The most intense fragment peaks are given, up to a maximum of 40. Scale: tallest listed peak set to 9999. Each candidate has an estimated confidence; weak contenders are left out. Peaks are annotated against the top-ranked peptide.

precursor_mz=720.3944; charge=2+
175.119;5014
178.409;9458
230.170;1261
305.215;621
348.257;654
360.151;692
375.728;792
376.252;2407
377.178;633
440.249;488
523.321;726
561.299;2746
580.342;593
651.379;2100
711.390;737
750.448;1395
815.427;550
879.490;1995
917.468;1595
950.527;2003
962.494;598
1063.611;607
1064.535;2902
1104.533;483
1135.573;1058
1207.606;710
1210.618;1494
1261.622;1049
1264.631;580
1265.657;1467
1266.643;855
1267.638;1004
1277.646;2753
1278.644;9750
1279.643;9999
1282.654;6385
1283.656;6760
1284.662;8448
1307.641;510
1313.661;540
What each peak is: {"y1": 175.12, "y10": 1064.54, "y5": 561.30, "b1": 376.25, "b4": 651.38, "b7": 950.53, "b6": 879.49, "y9": 917.47, "b5": 750.45, "p-18^2+": 711.39, "b2": 523.32, "y3-17": 360.15, "a1": 348.26, "y3": 377.18, "tag ion": 305.22, "b8": 1063.61, "b3": 580.34}
Shortlist: {"[TMTpro]-AFGAVEAISDR": "very strong"}
Formula: C57[13C]7H103N15[15N]2O20
Theoretical neutral mass: 1438.7741 Da
Precursor error: +0.1 ppm
Cleavages seen: 9 of 10
Protein match: Cathepsin B (CTSB, P07858)
Species: Homo sapiens
Measured neutral mass: 1438.774 Da
Peptide ends: one end was not made by the enzyme
Residues whose order the peaks leave open: S9-D10

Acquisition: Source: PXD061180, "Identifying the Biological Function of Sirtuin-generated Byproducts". The sample under study is from Homo sapiens. Sample conditions: strain: HCT116; material: cell lysate; extract: soluble fraction after 48-58 °C heat gradient; multiplexed treatments: water control, O-acetyl-ADP-ribose, ADP-ribose, nicotinamide, NAD, AMP (1 mM each). The proteins underwent trypsin digestion. Note that the data were acquired on Orbitrap Fusion Lumos with HCD fragmentation.